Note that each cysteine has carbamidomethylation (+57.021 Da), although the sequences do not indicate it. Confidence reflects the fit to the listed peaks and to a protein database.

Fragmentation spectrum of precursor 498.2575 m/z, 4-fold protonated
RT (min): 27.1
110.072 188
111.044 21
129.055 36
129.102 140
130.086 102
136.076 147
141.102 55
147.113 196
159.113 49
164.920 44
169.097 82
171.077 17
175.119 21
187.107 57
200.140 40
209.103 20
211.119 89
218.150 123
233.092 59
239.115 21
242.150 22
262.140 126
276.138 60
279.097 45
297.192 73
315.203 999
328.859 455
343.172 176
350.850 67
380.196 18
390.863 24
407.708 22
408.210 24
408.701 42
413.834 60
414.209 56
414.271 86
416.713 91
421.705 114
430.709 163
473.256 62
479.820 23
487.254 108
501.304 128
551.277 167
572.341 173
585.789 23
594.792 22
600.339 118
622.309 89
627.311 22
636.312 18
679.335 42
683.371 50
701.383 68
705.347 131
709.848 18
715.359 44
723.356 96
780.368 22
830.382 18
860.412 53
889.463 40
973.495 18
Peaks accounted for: {"110.072": "imm(H)", "129.102": "y1-H2O", "130.086": "y1-NH3", "141.102": "int PA-CO", "147.113": "y1", "159.113": "int SV-CO", "169.097": "int PA", "187.107": "int SV", "200.140": "a2", "209.103": "int AH", "211.119": "int TH-CO", "218.150": "y2", "239.115": "int TH", "242.150": "y5-H2O^2", "276.138": "b5^2", "297.192": "y3-H2O", "315.203": "y3", "414.271": "y4", "421.705": "b8-H2O^2", "430.709": "b8^2", "487.254": "b9^2", "501.304": "y5", "551.277": "b10^2", "572.341": "y6", "585.789": "b11-H2O^2", "594.792": "b11^2", "636.312": "b12-H2O^2", "683.371": "y7-H2O", "701.383": "y7", "709.848": "b13^2", "780.368": "b15-NH3^2", "860.412": "b8", "889.463": "y9", "973.495": "b9"}
Proposed sequence: (ac)-GKDAHATHLQSTEASVPAK
Confidence: 99%
Modifications: acetylation on the N-terminus
Elemental formula: C84H136N26O30
Error: +4.7 ppm
Share of listed intensity explained: 62%
Cleavages seen: 12 of 18
Precursor neutral mass: 1989.001 Da
Order taken from the database: G1-H5, A6-H8

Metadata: Taxonomy: Homo sapiens. MS2 fragmentation method: HCD.